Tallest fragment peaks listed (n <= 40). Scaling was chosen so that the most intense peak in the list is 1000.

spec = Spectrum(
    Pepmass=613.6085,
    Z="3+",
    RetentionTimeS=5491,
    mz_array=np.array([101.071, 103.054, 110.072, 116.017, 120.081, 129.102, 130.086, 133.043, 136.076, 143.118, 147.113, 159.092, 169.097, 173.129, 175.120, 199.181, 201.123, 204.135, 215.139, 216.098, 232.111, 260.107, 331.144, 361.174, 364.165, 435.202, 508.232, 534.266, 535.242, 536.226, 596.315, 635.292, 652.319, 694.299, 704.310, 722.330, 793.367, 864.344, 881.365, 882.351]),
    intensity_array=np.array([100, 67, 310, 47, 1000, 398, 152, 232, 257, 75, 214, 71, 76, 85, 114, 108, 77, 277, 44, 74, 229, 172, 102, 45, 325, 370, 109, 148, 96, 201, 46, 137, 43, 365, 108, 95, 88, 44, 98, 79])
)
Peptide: QTWHVSC(cam)FVC(cam)VAC(cam)GK (99%)
Protein match: PDZ and LIM domain protein 5 (PDLIM5, Q96HC4) | Protein's organism: Homo sapiens | Residues whose order the peaks leave open: Q1-V5, S6-F8
Explained peaks: y1 = 147.11, y2 = 204.14, y3 = 364.17, y4 = 435.20, y5 = 534.27, y6 = 694.30, y7 = 793.37, b5 = 652.32, y1-H2O = 129.10, y1-NH3 = 130.09, b4-H2O = 535.24, b4-NH3 = 536.23, b5-NH3 = 635.29, b6-NH3 = 722.33, b6-H2O 2+ = 361.17, b7-H2O = 881.37, b7-NH3 = 882.35, a1 = 101.07, int VC(cam)-CO = 232.11, int VC(cam) = 260.11, int C(cam)VA = 331.14, imm H = 110.07, imm F = 120.08, imm C(cam) = 133.04, imm W = 159.09

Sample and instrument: The sample material stems from Homo sapiens. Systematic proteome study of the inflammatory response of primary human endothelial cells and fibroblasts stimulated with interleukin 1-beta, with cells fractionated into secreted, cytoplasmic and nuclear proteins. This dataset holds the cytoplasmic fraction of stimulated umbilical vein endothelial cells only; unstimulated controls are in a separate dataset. Conditions of this sample: strain: HUVEC (primary human umbilical vein endothelial cells); material: endothelial cells; treatment: interleukin 1-beta; extract: cytoplasmic fraction; method: Q Exactive, data-dependent acquisition, label-free. The protease used was trypsin. MS/MS fragmentation: HCD.